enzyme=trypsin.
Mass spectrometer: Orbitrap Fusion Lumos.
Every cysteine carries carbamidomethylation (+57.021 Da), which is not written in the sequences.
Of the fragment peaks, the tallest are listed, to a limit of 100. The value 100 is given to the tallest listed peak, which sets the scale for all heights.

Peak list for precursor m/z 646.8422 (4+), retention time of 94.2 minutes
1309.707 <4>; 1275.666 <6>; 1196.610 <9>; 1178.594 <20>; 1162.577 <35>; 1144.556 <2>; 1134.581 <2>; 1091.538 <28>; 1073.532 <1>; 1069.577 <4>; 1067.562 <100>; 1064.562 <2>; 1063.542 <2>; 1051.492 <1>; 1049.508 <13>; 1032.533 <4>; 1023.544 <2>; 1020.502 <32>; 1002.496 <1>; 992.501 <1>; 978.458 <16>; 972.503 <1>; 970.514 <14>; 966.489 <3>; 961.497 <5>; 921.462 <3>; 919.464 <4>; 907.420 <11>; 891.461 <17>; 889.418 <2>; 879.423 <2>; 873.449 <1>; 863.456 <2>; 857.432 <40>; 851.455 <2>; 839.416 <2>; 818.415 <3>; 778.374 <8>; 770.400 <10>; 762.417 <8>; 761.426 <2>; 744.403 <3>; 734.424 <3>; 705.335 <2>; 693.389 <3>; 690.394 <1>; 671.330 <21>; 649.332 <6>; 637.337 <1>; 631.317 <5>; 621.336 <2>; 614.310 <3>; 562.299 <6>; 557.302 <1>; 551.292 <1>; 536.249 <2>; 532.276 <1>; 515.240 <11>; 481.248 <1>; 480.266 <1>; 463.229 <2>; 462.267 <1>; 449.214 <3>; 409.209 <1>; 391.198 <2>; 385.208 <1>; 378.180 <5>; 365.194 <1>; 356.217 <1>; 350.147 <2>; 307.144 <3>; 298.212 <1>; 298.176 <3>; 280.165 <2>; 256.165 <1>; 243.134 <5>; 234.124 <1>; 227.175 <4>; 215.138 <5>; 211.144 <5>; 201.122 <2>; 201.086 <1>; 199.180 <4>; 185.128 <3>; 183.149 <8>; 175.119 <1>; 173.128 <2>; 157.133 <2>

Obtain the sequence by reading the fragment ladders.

The precursor, m/z 646.8422 with charge state 4+, has neutral mass 2583.340 Da.

From the C-terminus, the y series, with water plus one proton (19.018) as its origin:
y2 307.144: +288.126 = possibly C(+57.02) + K (order not shown)
y3 378.180: +71.036 = A
y4 515.240: +137.060 = H
y5 614.310: +99.070 = V
y6 671.330: +57.020 = G
y7 770.400: +99.070 = V
y8 857.432: +87.032 = S
y9 970.514: +113.082 = L/I
y10 1067.562: +97.048 = P
y11 1196.610: +129.048 = E
Last y ion to MH+: 1387.74 = an unassigned stretch

From a start of one proton (1.007), the b ions read from the N-terminal end:
b2 211.144: +210.137 = possibly L/I + P (order not shown)
b4 463.229: +252.085 = possibly D + H (order not shown)
b5 562.299: +99.070 = V
b6 649.332: +87.033 = S
b7 762.417: +113.085 = L/I
b8 891.461: +129.044 = E
b9 1020.502: +129.041 = E
b10 1091.538: +71.036 = A
b11 1162.577: +71.039 = A
b12 1275.666: +113.089 = L/I

From b 1275.666, y 1196.610 and the neutral mass: 113.08 = L/I

So far the sequence reads [gap 210.137][gap 252.085]VSLEEAALLEPLSVGVHA[gap 288.126], with masses in place of the unread parts. Each L may be isoleucine.

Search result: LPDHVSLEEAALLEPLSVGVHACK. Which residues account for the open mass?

Gap 210.137 -> LP (210.137)
Gap 252.085 -> DH (252.086)
Gap 288.126 -> C[Carbamidomethyl]K (288.126)
Calculated mass 2583.337 Da; observed 2583.340 Da.

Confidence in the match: almost certain
Annotation: 307.144 = y2; 378.180 = y3; 515.240 = y4; 614.310 = y5; 671.330 = y6; 770.400 = y7; 857.432 = y8; 970.514 = y9; 1067.562 = y10; 1196.610 = y11; 211.144 = b2; 463.229 = b4; 562.299 = b5; 649.332 = b6; 762.417 = b7; 891.461 = b8; 1020.502 = b9; 1091.538 = b10; 1162.577 = b11; 1275.666 = b12; 839.416 = y8-H2O; 1178.594 = y11-H2O; 631.317 = b6-H2O; 744.403 = b7-H2O; 873.449 = b8-H2O; 1002.496 = b9-H2O; 1073.532 = b10-H2O; 1144.556 = b11-H2O; 183.149 = a2; 298.176 = a3; 621.336 = a6; 734.424 = a7; 992.501 = a9; 1063.542 = a10; 1134.581 = a11; 157.133 = internal-AL-CO; 173.128 = internal-SL-CO; 185.128 = internal-AL; 199.180 = internal-LL-CO; 201.086 = internal-EA; 201.122 = internal-SL; 215.138 = internal-LE-CO; 227.175 = internal-LL; 243.134 = internal-LE; 256.165 = internal-AAL; 298.212 = internal-ALL; 350.147 = internal-PDH; 356.217 = internal-LLE; 365.194 = internal-GVHA; 385.208 = internal-EAAL; 449.214 = internal-PDHV; 536.249 = internal-PDHVS